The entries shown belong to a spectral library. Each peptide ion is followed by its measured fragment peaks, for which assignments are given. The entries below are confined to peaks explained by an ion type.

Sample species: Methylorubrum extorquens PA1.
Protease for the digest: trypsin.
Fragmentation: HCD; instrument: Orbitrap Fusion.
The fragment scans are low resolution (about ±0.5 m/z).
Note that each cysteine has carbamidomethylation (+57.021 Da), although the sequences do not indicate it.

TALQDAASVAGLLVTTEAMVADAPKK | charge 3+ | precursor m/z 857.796
(145.05, 476) "a2", (172.98, 1000) "b2", (286.15, 463) "b3"
(372.35, 207) "y3", (414.36, 150) "b4", (426.38, 120) "y4-NH3"
(443.40, 447) "y4", (529.32, 165) "b5", (550.01, 128) "b12++"
(558.43, 144) "y5", (629.58, 202) "y6", (728.61, 156) "y7"
(757.07, 349) "b16++", (822.53, 274) "y16++", (907.88, 276) "y18++"
(930.66, 208) "y9", (951.43, 674) "y19++", (986.88, 523) "y20++"
(1022.43, 472) "y21++", (1079.89, 974) "y22++", (1080.64, 203) "b12-H2O"
(1143.98, 494) "y23++", (1160.77, 183) "y11", (1261.76, 351) "y12"
(1262.76, 171) "y12 M+1", (1360.91, 199) "y13", (1361.79, 135) "y13 M+1"
(1474.07, 217) "y14"
P(correct): 99%

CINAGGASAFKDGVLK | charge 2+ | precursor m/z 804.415
(129.13, 236) "y1-H2O", (133.03, 311) "a1", (246.06, 1000) "a2"
(260.29, 284) "y2", (274.14, 601) "b2", (371.25, 339) "b3-NH3"
(388.21, 660) "b3", (416.34, 484) "y4", (459.25, 324) "b4"
(531.34, 274) "y5", (659.65, 274) "y6", (668.12, 621) "y14++"
(795.84, 728) "parent-H2O++", (964.85, 323) "y9", (1035.67, 197) "y10"
(1092.82, 422) "y11", (1149.90, 658) "y12", (1220.82, 441) "y13"
(1334.82, 283) "y14"
P(correct): 99%

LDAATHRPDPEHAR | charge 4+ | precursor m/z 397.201
(201.10, 143) "a2", (229.09, 102) "b2", (246.35, 129) "y2"
(305.37, 320) "b6++ or y5++", (383.32, 248) "y3", (406.16, 163) "y10+++"
(489.59, 188) "y8++ or b9++", (558.05, 430) "y9++", (608.35, 319) "y10++"
(609.36, 1000) "y5 or b6", (644.07, 297) "y11++", (821.64, 93) "y7"
P(correct): 99%